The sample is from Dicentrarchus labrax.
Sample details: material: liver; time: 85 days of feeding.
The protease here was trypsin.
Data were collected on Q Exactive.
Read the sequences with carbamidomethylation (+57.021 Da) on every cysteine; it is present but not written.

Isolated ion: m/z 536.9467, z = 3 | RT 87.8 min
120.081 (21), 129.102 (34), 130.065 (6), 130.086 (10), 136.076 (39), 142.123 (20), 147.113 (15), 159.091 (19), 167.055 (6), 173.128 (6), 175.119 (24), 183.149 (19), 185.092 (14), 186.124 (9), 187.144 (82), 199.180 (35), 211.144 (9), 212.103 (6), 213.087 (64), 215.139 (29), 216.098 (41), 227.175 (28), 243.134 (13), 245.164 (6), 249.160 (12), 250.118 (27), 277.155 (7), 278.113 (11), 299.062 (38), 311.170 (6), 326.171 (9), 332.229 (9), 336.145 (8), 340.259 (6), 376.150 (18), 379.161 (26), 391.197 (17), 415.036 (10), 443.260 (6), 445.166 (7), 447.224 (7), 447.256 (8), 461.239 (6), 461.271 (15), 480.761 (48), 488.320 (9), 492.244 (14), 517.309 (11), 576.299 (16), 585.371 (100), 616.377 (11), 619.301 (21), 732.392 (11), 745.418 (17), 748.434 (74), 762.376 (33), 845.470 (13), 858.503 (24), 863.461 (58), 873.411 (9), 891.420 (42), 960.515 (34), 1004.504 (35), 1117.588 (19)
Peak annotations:
147.113  y1
332.229  y3
461.271  y4
576.299  y5
762.376  y6
891.420  y7
1004.504  y8
1117.588  y9
215.139  b2
492.244  b4
129.102  y1-H2O
130.086  y1-NH3
443.260  y4-H2O
873.411  y7-H2O
311.170  b3-H2O
187.144  a2
379.161  int(TNY)
391.197  int(NYL)
136.076  imm. Y
159.091  imm. W
Call: ITNYLLEWDEGKK
Match confidence: 99%
Mods: none
Formula: C74H113N17O23
Mass error: -0.8 ppm
Cleavages seen: 9 of 12
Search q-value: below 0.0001
Species: Dicentrarchus labrax
Precursor neutral mass: 1607.818 Da